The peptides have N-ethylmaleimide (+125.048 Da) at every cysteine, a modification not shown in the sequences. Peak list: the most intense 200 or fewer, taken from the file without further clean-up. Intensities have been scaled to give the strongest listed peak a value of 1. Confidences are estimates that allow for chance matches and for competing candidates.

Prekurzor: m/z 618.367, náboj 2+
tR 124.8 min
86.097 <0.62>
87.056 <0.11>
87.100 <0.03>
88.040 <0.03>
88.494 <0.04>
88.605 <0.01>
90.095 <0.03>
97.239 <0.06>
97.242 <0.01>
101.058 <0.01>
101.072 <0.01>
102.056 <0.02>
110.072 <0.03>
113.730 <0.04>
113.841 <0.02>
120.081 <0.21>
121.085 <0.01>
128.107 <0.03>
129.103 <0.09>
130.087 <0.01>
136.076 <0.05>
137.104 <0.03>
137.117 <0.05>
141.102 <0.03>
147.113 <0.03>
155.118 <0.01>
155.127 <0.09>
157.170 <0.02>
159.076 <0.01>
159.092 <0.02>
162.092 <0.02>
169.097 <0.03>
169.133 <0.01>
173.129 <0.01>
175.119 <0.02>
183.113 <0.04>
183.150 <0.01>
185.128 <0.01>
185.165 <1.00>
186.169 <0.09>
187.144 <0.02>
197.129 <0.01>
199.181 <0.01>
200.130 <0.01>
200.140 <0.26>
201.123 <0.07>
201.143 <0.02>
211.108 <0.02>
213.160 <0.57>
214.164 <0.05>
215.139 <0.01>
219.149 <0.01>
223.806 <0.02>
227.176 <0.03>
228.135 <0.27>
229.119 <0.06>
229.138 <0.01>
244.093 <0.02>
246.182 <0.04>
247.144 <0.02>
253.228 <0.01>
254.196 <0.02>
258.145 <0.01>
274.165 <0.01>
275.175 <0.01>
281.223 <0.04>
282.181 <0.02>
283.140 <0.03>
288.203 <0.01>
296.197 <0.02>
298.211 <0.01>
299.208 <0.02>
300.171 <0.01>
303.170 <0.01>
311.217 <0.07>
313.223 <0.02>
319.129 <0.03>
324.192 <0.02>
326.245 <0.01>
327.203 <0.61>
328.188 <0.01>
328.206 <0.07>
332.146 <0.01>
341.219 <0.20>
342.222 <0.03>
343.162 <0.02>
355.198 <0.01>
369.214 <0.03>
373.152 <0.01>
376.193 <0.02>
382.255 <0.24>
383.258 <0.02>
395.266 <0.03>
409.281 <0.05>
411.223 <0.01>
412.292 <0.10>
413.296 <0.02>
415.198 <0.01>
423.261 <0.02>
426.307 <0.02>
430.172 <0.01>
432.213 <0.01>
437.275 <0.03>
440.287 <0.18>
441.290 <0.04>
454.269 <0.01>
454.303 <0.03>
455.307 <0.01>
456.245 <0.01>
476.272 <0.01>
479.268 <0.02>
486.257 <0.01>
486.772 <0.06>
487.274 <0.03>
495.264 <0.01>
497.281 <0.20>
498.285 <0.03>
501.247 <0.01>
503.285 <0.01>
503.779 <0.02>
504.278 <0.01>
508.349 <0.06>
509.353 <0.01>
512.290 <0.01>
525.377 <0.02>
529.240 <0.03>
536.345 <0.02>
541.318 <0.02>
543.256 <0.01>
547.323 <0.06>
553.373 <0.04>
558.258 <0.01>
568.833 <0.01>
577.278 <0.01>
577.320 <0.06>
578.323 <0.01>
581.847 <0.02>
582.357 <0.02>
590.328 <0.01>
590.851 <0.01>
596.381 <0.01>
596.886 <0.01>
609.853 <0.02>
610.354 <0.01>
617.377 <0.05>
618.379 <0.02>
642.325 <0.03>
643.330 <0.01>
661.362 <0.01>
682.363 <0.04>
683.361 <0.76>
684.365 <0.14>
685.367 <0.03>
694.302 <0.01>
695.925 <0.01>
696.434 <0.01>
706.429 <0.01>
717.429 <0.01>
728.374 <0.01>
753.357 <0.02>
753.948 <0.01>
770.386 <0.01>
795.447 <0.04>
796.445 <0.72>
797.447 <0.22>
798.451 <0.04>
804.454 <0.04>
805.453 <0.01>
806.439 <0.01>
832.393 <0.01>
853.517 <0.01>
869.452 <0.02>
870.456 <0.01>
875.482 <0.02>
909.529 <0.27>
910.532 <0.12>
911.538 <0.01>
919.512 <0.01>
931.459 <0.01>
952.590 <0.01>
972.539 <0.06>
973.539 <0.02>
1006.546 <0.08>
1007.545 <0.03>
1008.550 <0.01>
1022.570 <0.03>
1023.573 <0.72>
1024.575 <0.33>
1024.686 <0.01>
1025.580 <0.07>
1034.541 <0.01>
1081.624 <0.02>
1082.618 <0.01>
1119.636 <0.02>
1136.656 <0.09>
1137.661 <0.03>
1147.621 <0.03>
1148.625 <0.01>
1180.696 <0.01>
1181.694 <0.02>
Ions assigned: y1 = 155.13 | y2 = 254.20 | y3 = 311.22 | y4 = 382.26 | y5 = 497.28 | y6 = 683.36 | y7 = 796.45 | y8 = 909.53 | y9 = 1023.57 | y9^2+ = 512.29 | y10 = 1136.66 | y10^2+ = 568.83 | b2 = 213.16 | b3 = 327.20 | b4 = 440.29 | b5 = 553.37 | y1-18 = 137.12 | y5-18 = 479.27 | y9-17 = 1006.55 | y9-18^2+ = 503.29 | y9-17^2+ = 503.78 | y10-17 = 1119.64 | b4-17 = 423.26 | b5-17 = 536.35 | a2 = 185.17 | a3 = 299.21 | a4 = 412.29 | a5 = 525.38 | prec-17^2+ = 609.85 | internal LL-28 = 199.18 | internal LN-28 = 200.14 | internal LL = 227.18 | internal LN = 228.14 | internal DAG = 244.09 | internal LW = 300.17 | internal LNL = 341.22 | internal DAGV = 343.16 | internal WDA = 373.15 | internal LWD = 415.20 | internal WDAG = 430.17 | internal LNLL = 454.30 | immonium L/I = 86.10 | immonium N = 87.06 | immonium D = 88.04 | immonium W = 159.09 | immonium L/I M+1 = 87.10 | a2 M+1 = 186.17 | internal LN-28 M+1 = 201.14 | b2 M+1 = 214.16 | internal LN M+1 = 229.14 | b3 M+1 = 328.21 | internal LNL M+1 = 342.22 | y4 M+1 = 383.26 | a4 M+1 = 413.30 | b4 M+1 = 441.29 | internal LNLL M+1 = 455.31 | y5 M+1 = 498.29 | y9-17^2+ M+1 = 504.28 | prec-17^2+ M+1 = 610.35 | y6 M+1 = 684.37 | y6 M+2 = 685.37 | y7 M+1 = 797.45 | y7 M+2 = 798.45 | y8 M+1 = 910.53 | y8 M+2 = 911.54 | y9-17 M+1 = 1007.55 | y9-17 M+2 = 1008.55 | y9 M+1 = 1024.58 | y9 M+2 = 1025.58 | y10 M+1 = 1137.66
Putative IDs: {"VLNLLWDAGVK(+8)": 0.99}
PTMs: a heavy SILAC label on K11 | Share of listed intensity explained: 75% | Cleavages seen: 10 of 10 | Residues the ladder does not order: none

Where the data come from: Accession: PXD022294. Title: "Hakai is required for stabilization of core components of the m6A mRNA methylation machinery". The analysed material came from Drosophila melanogaster. The sample: strain: S2R+; material: cells; silac mix: Hakai knockdown (heavy) vs lacZ control knockdown (light), forward. Proteolysis: trypsin. Instrument = Q Exactive Plus; fragmentation = HCD.